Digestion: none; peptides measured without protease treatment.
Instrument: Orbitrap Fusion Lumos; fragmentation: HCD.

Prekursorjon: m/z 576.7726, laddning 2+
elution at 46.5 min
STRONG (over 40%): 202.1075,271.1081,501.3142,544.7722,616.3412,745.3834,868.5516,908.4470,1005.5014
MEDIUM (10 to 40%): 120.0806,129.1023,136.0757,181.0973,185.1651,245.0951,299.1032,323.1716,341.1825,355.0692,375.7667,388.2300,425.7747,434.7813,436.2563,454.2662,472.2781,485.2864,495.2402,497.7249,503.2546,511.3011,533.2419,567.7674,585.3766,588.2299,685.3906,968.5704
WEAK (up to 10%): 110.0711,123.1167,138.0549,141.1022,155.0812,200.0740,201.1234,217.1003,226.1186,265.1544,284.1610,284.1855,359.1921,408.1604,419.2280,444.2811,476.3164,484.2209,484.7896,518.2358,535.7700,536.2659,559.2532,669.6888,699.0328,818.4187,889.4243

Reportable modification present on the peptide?
Yes (oxidation on M1).

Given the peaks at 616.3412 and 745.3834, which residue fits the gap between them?
The gap is 129.0422, which matches glutamate (E), residue mass 129.0426.

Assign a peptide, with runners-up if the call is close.
* M(ox)PYEDIRNV - 0.99

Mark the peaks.
388.2300 is y3; 501.3142 is y4; 616.3412 is y5; 745.3834 is y6; 908.4470 is y7; 1005.5014 is y8; 503.2546 is y8^2; 245.0951 is b2; 408.1604 is b3; 518.2358 is b8^2; 181.0973 is b2-CH4SO; 588.2299 is b5-CH4SO; 217.1003 is a2; 544.7722 is parent-CH4SO^2; 567.7674 is parent-H2O^2; 136.0757 is immonium Y

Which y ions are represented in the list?
y3, y4, y5, y6, y7 and y8.

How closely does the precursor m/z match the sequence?
The calculated m/z comes out at 576.7713, for an error of +2.2 ppm.

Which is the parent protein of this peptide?
Protein diaphanous homolog 2 (DIAPH2, O60879), residues 726 to 734.